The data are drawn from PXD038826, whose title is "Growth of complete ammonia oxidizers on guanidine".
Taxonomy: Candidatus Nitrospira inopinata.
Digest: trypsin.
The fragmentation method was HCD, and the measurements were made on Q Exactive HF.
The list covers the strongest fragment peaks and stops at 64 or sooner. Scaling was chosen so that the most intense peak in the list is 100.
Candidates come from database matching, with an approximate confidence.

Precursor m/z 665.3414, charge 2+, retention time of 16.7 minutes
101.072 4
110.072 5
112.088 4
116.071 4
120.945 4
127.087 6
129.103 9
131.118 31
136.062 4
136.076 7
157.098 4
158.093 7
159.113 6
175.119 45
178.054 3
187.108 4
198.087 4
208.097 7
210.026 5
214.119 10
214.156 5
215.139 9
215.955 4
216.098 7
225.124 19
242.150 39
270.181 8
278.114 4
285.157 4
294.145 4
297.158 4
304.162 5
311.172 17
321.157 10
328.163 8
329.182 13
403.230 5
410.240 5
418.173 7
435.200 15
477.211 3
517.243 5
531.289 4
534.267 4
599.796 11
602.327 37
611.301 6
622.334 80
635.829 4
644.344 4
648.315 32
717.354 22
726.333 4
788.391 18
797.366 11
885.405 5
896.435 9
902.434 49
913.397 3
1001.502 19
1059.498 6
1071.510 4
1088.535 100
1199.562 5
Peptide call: IQSVNADAQVER (confidence 99%)
Molecular formula: C54H92N18O21; Precursor error: -0.1 ppm; Intensity explained: 59%; Backbone bonds with an ion: 10 of 11; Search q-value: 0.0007; From protein: Elongation factor G (fusA, A0A0S4KT37); Position in protein: 630-641; Observed mass: 1328.668 Da; Order not fixed by the main ion series: I1-Q2
Annotation: y1+ 175.12, y2+ 304.16, y3+ 403.23, y4+ 531.29, y5+ 602.33, y6+ 717.35, y7+ 788.39, y8+ 902.43, y9+ 1001.50, y10+ 1088.54, b2+ 242.15, b3+ 329.18, y1-NH3+ 158.09, y8-NH3+ 885.41, y10-NH3+ 1071.51, y11-NH3+ 1199.56, y11-H2O++ 599.80, b2-NH3+ 225.12, b3-H2O+ 311.17, b4-H2O+ 410.24, a2+ 214.16, internal SV-CO 159.11, internal SV 187.11, internal QS-H2O 198.09, internal VN 214.12, internal QS 216.10, internal VNA 285.16, Q immonium 101.07, R-NH3 immonium 112.09